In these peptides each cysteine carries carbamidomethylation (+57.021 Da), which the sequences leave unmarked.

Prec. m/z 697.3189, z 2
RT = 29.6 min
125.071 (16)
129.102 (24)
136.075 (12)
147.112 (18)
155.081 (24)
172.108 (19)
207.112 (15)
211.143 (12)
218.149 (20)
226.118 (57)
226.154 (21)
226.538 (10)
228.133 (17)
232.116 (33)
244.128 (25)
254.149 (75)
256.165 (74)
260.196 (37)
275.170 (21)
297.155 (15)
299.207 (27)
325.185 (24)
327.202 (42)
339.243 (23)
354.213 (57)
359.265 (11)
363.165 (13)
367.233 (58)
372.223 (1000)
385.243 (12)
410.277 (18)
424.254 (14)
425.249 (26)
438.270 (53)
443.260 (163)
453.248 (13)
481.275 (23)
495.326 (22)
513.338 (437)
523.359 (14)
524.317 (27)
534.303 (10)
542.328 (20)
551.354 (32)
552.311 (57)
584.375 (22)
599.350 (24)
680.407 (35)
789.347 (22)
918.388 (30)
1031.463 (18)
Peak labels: [(136.075, "immonium Y"), (207.112, "a2"), (363.165, "b3"), (789.347, "y8"), (918.388, "y9"), (1031.463, "y10")]
Proposed peptide: AYQIEGAANEDGR [0.25]

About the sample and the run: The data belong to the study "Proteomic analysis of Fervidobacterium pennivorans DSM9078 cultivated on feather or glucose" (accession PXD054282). Taxonomy: Fervidobacterium pennivorans DSM 9078. Conditions of this sample: strain: DSM 9078; genome: CP003260. The proteins had been digested by trypsin. Measured on Orbitrap Exploris 480.